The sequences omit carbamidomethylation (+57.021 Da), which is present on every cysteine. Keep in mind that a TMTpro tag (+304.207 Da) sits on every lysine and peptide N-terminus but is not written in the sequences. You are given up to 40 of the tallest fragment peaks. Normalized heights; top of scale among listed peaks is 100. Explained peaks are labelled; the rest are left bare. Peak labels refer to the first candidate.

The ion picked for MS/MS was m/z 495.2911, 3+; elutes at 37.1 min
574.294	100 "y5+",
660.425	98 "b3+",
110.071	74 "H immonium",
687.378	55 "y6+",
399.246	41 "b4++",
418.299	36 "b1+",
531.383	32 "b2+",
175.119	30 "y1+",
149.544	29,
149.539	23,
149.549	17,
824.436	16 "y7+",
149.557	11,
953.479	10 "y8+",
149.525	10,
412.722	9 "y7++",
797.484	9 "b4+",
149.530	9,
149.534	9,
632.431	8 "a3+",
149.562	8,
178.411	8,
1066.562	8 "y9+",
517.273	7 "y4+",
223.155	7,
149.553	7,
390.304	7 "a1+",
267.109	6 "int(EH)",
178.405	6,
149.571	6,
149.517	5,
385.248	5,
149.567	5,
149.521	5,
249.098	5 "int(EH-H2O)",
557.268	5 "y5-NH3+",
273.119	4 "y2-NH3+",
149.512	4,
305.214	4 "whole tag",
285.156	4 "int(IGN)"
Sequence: LIEHIGNLDR
Estimated probability: 0.99
Modified residues: only the fixed ones; Molecular formula: C59[13C]7H111N17[15N]2O19; Calculated monoisotopic mass: 1482.8479 Da; Precursor error: +2.4 ppm; Intensity explained: 77%; Peptide ends: one end was not made by the enzyme; Stretches of unproven order: N7-D9

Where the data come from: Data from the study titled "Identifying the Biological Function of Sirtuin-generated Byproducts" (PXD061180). Species: Homo sapiens. Sample details: strain: HCT116; material: cell lysate; extract: soluble fraction after 48-58 °C heat gradient; multiplexed treatments: water control, O-acetyl-ADP-ribose, ADP-ribose, nicotinamide, NAD, AMP (1 mM each). Digestion enzyme: trypsin. Instrument used: Orbitrap Fusion Lumos. Fragmentation used: HCD.